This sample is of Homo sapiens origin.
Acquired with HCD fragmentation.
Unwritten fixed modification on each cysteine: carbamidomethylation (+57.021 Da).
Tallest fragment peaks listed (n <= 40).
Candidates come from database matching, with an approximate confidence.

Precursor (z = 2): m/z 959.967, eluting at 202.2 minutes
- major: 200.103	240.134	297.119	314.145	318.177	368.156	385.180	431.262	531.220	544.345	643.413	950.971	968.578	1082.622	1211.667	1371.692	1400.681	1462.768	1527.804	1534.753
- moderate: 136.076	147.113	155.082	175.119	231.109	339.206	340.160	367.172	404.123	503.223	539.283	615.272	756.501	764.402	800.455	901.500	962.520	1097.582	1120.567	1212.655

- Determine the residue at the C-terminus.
  That is lysine (K).

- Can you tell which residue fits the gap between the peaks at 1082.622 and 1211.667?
  Observed difference: 129.045. Matching residue: glutamate (E). Residue mass: 129.043.

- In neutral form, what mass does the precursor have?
  1917.919 Da; that is (m/z − 1.00728) times 2.

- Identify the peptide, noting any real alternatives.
  - QANAYCENPDIVLIGNK: 0.99

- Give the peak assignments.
  * 147.113 = y1 +K
* 318.177 = y3 +GN
* 431.262 = y4 +I
* 544.345 = y5 +L
* 643.413 = y6 +V
* 756.501 = y7 +I
* 968.578 = y9 +PD
* 1082.622 = y10 +N
* 1211.667 = y11 +E
* 1371.692 = y12 +C
* 1534.753 = y13 +Y
* 200.103 = b2 +QA
* 314.145 = b3 +N
* 385.180 = b4 +A
* 297.119 = b3-NH3
* 367.172 = b4-H2O
* 368.156 = b4-NH3
* 531.220 = b5-NH3
* 950.971 = precursor-H2O^2
* 404.123 = internal-CEN
* 136.076 = imm(Y)

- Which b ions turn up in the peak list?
  b2, b3 and b4.